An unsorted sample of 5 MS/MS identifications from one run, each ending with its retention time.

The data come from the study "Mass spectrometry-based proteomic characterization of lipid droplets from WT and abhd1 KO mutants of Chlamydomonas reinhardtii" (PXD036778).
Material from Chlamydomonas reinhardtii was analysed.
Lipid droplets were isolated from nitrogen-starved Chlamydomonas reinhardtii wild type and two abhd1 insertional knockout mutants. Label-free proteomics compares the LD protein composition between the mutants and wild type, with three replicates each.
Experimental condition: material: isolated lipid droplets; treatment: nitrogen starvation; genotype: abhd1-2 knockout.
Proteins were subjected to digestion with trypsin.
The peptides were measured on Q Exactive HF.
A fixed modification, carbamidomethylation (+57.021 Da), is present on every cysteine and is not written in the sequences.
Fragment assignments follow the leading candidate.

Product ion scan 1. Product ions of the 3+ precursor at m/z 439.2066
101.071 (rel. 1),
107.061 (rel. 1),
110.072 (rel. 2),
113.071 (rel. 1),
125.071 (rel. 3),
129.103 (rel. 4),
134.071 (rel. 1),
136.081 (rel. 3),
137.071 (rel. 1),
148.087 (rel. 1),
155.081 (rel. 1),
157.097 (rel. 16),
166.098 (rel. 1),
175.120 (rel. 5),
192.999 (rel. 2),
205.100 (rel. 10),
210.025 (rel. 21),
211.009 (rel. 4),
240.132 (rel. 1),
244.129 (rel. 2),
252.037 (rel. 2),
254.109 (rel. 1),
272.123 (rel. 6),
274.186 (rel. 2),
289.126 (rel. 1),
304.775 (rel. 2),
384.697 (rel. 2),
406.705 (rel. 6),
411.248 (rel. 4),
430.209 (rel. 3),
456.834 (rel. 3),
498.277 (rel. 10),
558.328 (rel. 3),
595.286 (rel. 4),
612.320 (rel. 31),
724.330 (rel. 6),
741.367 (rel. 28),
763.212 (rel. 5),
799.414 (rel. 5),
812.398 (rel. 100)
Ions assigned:
  175.12 y1
  274.19 y2
  411.25 y3
  498.28 y4
  612.32 y5
  741.37 y6
  812.40 y7
  406.71 y7(2+)
  595.29 y5-17
  724.33 y6-17
  205.10 a2
  129.10 internal GV-28
  157.10 internal GV
  272.12 internal DGV
  110.07 imm H
Match: TMDGVAENSHVR
Confidence: confident
RT (min): 24.4

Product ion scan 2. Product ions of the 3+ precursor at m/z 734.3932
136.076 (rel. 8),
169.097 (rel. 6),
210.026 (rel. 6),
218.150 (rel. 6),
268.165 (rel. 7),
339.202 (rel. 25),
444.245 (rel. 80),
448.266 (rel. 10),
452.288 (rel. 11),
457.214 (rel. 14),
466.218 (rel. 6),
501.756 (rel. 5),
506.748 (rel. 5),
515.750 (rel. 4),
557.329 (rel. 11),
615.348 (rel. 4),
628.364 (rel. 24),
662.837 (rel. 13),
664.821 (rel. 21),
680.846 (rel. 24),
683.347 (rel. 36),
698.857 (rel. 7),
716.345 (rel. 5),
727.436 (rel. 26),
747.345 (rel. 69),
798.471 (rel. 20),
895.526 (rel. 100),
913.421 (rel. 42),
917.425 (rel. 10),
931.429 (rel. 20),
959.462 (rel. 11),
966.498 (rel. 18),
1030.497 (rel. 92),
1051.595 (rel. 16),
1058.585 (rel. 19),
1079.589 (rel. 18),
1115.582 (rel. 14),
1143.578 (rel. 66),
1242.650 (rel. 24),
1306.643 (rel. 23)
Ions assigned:
  218.15 y2
  444.25 y4
  557.33 y5
  628.36 y6
  727.44 y7
  798.47 y8
  895.53 y9
  448.27 y9(2+)
  1058.59 y10
  747.35 b7
  931.43 b9
  466.22 b9(2+)
  1030.50 b10
  515.75 b10(2+)
  1143.58 b11
  1306.64 b12
  683.35 b7-64
  913.42 b9-18
  457.21 b9-18(2+)
  966.50 b10-64
  506.75 b10-18(2+)
  1079.59 b11-64
  1242.65 b12-64
  1115.58 a11
  169.10 internal PA
  268.17 internal PAV
  339.20 internal PAVA
  452.29 internal PAVAI
  136.08 imm Y
Match: LASRGM[+15.9949]DPSVLYPAVAIPEAK
Confidence: confident
RT (min): 96.6

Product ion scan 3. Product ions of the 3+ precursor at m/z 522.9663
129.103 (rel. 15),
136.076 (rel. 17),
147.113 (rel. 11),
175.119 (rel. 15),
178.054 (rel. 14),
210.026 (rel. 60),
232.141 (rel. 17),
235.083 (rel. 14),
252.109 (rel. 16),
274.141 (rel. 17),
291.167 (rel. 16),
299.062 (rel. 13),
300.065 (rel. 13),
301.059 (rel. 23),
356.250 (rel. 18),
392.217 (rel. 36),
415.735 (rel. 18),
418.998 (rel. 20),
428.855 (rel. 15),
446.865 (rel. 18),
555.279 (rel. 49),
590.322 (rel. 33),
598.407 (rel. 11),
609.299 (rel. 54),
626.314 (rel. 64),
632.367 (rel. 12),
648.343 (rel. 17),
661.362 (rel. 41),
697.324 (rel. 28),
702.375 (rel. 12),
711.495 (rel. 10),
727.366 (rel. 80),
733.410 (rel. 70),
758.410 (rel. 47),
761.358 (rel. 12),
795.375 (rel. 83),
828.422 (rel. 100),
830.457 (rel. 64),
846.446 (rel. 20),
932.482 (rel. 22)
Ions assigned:
  147.11 y1
  291.17 y3
  392.22 y4
  555.28 y5
  626.31 y6
  727.37 y7
  828.42 y8
  129.10 y1-18
  274.14 y3-17
  609.30 y6-17
  702.38 b13-17(2+)
  136.08 imm Y
Match: EVRKILTTAYTGSK
Confidence: confident
RT (min): 37.6

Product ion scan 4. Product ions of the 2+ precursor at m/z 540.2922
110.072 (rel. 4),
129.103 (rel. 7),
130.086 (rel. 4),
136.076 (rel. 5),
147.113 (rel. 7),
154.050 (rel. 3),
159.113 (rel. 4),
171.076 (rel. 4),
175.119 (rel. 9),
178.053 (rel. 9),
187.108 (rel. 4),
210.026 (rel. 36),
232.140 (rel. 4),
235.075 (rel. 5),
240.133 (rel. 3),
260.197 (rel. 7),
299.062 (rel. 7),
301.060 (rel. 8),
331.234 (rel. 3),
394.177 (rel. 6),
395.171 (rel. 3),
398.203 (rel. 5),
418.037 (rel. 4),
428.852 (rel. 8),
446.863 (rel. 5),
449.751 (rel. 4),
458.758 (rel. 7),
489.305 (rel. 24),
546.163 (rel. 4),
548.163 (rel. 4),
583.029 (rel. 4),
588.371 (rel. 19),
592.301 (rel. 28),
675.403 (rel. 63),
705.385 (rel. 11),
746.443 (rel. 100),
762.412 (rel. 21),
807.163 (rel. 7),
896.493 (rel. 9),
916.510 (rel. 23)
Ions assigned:
  147.11 y1
  260.20 y2
  331.23 y3
  489.31 y5
  588.37 y6
  675.40 y7
  746.44 y8
  187.11 b2
  129.10 y1-18
  130.09 y1-17
  916.51 y10-64
  159.11 a2
  235.08 internal SM[+15.9949]
Match: VSM[+15.9949]ASVGTALK
Confidence: confident
RT (min): 33.6

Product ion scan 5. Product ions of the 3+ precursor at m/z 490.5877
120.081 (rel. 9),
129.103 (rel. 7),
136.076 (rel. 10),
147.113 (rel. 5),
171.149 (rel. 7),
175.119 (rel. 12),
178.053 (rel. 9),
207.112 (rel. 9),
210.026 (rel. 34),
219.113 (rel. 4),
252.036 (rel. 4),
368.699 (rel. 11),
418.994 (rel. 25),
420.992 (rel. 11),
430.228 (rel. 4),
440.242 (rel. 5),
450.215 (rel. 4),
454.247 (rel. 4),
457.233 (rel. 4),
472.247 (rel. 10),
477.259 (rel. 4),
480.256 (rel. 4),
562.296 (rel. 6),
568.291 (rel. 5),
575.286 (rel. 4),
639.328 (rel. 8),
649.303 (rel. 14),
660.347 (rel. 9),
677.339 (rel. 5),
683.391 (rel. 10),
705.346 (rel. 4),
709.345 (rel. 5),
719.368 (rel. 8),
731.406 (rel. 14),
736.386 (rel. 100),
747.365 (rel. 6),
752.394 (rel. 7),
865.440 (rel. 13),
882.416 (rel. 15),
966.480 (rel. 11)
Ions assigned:
  175.12 y1
  440.24 y3
  568.29 y4
  639.33 y5
  736.39 y6
  368.70 y6(2+)
  865.44 y7
  966.48 y8
  719.37 y6-17
  677.34 y12-17(2+)
  171.15 a2
  120.08 imm F
Match: VVASFTEPAQQHR
Confidence: confident
RT (min): 35.6